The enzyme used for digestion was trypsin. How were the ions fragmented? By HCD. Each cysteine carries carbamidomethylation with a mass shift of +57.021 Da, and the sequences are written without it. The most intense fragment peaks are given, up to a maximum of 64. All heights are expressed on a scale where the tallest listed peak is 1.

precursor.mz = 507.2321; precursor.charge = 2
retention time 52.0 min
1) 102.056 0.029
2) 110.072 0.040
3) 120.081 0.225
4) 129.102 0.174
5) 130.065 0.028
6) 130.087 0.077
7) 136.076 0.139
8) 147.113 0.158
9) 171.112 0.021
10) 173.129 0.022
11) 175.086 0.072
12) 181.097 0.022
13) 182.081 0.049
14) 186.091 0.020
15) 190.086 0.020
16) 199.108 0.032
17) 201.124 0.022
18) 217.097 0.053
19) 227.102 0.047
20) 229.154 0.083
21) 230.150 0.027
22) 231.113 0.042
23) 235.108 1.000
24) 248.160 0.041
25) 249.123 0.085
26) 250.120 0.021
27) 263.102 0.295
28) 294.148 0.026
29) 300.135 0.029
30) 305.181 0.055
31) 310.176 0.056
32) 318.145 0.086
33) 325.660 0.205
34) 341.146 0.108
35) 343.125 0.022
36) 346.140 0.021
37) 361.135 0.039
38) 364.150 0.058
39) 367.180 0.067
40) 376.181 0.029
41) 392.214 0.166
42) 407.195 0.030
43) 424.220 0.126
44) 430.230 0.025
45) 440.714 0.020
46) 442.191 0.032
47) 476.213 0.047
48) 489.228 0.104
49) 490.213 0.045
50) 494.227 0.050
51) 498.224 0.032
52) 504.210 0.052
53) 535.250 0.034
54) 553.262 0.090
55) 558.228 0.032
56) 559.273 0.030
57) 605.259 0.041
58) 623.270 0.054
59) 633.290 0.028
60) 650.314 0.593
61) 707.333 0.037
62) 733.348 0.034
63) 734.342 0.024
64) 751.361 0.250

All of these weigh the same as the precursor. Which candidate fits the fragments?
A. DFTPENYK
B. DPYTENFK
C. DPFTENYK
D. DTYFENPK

Choose A, DFTPENYK. The b and y ion matches total 10 for A, 1 for B, 4 for C and 1 for D.

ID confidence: firm, 99%
What each peak is:
  147.113 y(1)
  310.176 y(2)
  424.220 y(3)
  553.262 y(4)
  650.314 y(5)
  325.660 y(5)^2+
  751.361 y(6)
  376.181 y(6)^2+
  263.102 b(2)
  364.150 b(3)
  129.102 y(1)-H2O
  130.087 y(1)-NH3
  407.195 y(3)-NH3
  535.250 y(4)-H2O
  633.290 y(5)-NH3
  733.348 y(6)-H2O
  367.180 y(6)-H2O^2+
  440.714 y(7)-H2O^2+
  346.140 b(3)-H2O
  235.108 a(2)
  498.224 parent-H2O^2+
  171.112 int. TP-CO
  181.097 int. TP-H2O
  199.108 int. TP
  227.102 int. PE
  231.113 int. FT-H2O
  249.123 int. FT
  341.146 int. PEN
  442.191 int. TPEN
  504.210 int. PENY
  102.056 E immonium
  120.081 F immonium
  136.076 Y immonium